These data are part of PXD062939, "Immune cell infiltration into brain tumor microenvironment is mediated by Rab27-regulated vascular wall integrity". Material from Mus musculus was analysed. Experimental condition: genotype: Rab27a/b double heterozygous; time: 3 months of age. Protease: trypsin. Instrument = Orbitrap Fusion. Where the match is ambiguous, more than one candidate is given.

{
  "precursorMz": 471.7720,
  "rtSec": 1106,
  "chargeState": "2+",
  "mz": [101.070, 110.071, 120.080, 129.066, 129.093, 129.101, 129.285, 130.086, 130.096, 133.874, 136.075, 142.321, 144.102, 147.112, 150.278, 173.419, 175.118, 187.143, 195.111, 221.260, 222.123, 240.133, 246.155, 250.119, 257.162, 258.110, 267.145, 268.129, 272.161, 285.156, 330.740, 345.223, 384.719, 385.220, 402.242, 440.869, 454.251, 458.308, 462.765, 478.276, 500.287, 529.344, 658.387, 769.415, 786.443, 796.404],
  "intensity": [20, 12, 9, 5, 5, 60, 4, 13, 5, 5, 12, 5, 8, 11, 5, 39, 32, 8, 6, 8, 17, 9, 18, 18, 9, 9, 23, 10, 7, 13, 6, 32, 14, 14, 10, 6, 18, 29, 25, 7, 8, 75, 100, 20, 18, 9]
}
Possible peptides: {"GVQAELVAR": "45%", "GQVAELVAR": "30%"}
These differ by one swap of neighbours.
Observed mass: 941.529 Da
Marked peaks for the leading candidate: 175.118 is y1 | 246.155 is y2 | 345.223 is y3 | 458.308 is y4 | 658.387 is y6 | 786.443 is y7 | 285.156 is b3 | 769.415 is y7-17 | 384.719 is y7-18^2+ | 267.145 is b3-18 | 268.129 is b3-17 | 129.101 is a2 | 257.162 is a3 | 462.765 is precursor-18^2+ | 101.070 is Q immonium | 385.220 is y7-18^2+ iso1